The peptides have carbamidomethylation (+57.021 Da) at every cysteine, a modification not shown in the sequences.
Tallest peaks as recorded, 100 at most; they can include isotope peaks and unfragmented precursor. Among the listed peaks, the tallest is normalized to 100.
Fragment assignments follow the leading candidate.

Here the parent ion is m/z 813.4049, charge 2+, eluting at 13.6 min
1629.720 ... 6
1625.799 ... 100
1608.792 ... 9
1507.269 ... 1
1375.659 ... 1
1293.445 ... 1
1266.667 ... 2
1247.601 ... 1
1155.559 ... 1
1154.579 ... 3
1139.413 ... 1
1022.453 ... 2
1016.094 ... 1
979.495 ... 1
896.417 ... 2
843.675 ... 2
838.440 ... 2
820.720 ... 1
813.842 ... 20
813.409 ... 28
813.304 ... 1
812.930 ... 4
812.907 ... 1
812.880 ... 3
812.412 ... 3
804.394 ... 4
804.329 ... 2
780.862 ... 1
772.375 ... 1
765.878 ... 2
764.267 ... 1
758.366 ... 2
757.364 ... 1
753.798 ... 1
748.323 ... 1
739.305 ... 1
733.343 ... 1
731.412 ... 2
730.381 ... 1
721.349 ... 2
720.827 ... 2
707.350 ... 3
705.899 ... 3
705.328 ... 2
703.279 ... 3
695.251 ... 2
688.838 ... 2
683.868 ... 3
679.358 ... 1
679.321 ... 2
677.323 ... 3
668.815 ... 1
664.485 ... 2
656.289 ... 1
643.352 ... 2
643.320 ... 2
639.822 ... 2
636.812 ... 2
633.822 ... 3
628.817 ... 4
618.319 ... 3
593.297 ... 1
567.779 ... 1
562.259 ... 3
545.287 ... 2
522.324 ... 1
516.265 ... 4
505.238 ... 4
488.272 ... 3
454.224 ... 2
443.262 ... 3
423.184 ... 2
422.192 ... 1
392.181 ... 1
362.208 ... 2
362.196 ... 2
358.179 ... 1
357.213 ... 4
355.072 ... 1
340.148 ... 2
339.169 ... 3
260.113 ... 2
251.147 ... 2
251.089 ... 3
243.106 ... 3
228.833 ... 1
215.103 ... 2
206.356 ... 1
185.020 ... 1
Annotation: {"251.147": "b2", "488.272": "a4", "516.265": "b4", "562.259": "b9++", "618.319": "y5", "679.321": "y11-H2O++", "733.343": "y6", "804.394": "p-H2O++", "896.417": "y7", "1247.601": "y10", "1375.659": "y11", "1625.799": "p"}
Peptide call: HIQHTIYDDLTNR
P(correct): 90%
Precursor mass error: -0.3 ppm; Explained intensity: 40%; Cleavages seen: 7 of 12; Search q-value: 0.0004; Source protein: Serine/threonine-protein kinase TOR1 (TOR1, P35169); Location: 1164-1176; Organism: Saccharomyces cerevisiae; Neutral mass: 1624.795 Da; Residues the ladder does not order: H1-I2, T5-I6, L10-R13

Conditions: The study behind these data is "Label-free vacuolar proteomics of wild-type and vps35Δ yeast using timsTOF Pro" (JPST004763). The analysed material came from Saccharomyces cerevisiae. Recorded for this sample: strain: BY4741; material: isolated vacuoles; genotype: wild type; time: stationary phase. The protease here was trypsin. What were the spectra measured on? timsTOF Pro.